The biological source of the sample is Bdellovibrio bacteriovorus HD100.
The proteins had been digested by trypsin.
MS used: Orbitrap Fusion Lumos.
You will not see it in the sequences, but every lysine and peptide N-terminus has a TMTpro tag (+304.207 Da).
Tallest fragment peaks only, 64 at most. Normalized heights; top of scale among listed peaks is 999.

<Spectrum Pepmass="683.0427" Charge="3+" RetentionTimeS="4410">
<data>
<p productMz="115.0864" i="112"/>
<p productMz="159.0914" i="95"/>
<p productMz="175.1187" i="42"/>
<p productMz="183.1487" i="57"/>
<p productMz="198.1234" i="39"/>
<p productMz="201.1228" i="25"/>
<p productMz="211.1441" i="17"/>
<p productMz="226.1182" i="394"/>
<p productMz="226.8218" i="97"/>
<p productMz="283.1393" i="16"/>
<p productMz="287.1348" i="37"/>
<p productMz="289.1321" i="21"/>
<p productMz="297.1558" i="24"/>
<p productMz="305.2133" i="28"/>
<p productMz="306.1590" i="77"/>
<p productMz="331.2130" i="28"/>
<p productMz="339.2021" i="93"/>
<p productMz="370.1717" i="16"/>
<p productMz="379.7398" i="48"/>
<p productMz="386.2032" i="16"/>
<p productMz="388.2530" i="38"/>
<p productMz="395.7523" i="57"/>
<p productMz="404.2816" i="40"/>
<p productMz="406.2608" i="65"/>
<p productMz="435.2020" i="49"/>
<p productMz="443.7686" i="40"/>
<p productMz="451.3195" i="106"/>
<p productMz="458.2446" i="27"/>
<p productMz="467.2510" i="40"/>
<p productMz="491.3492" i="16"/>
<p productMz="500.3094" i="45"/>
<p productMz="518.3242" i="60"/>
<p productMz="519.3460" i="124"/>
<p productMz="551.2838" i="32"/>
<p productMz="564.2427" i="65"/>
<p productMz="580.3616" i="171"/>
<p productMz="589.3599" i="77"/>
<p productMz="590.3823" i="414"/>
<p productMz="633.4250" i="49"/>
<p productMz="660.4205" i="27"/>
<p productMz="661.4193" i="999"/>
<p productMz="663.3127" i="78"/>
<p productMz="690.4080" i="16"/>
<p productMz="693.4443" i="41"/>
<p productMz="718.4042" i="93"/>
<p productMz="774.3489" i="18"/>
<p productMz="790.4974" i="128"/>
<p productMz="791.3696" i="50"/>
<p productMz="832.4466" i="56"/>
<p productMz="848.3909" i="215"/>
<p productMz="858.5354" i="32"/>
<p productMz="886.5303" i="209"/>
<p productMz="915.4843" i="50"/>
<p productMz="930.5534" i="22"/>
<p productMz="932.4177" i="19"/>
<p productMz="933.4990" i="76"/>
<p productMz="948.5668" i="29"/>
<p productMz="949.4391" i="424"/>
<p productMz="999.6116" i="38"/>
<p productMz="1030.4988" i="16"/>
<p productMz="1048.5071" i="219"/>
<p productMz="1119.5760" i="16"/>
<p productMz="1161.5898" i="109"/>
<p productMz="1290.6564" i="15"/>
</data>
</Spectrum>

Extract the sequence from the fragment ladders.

The neutral mass is 2046.106 Da for the 3+ precursor at m/z 683.0427.

y series, read from the C-terminus, beginning at water plus a proton (19.018):
y1 175.1187: +156.1009 = R
y2 306.1590: +131.0403 = M
y3 435.2020: +129.0430 = E
y4 564.2427: +129.0407 = E
y5 663.3127: +99.0700 = V
y6 791.3696: +128.0569 = Q
y7 848.3909: +57.0213 = G
y8 949.4391: +101.0482 = T
y9 1048.5071: +99.0680 = V
y10 1161.5898: +113.0827 = L/I
Taking the last y ion from MH+ leaves 885.52 = a stretch that the mass alone does not identify

We read the b series from the N-terminus, starting from a proton (1.007):
b1 406.2608: +405.2535 = T with the terminal +304.21
b2 519.3460: +113.0852 = L/I
b3 590.3823: +71.0363 = A
b4 661.4193: +71.0370 = A
b6 886.5303: +225.1110 = a gap that could be P + Q
b7 999.6116: +113.0813 = L/I

That gives TLAA<gap 225.1110>LVTGQVEEMR; these steps do not settle the rest. L = Leu or Ile.

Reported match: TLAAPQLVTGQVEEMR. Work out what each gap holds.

PQ accounts for the 225.1110 gap (calc. 225.111).
Its calculated mass is 2046.110 Da, and the precursor gives 2046.106.

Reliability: 99%
Labelled peaks:
175.1187 y1+
198.1234 int PQ-CO
201.1228 int VT
226.1182 int PQ
287.1348 int TGQ
289.1321 y2-NH3+
297.1558 int APQ
305.2133 intact tag
306.1590 y2+
339.2021 int PQL
386.2032 int VTGQ
406.2608 b1+
435.2020 y3+
491.3492 a2+
519.3460 b2+
564.2427 y4+
590.3823 b3+
633.4250 a4+
661.4193 b4+
663.3127 y5+
774.3489 y6-NH3+
791.3696 y6+
848.3909 y7+
858.5354 a6+
886.5303 b6+
932.4177 y8-NH3+
949.4391 y8+
999.6116 b7+
1030.4988 y9-H2O+
1048.5071 y9+
1161.5898 y10+
Another precursor seems to contribute: VNAENTWMSGPQYGTPIEK [z=4] - y1+ 451.3195, b2+ 518.3242, y2+ 580.3616, b3+ 589.3599, y3+ 693.4443, b4+ 718.4042, y4+ 790.4974, b5+ 832.4466, b6+ 933.4990, y6+ 948.5668, b7+ 1119.5760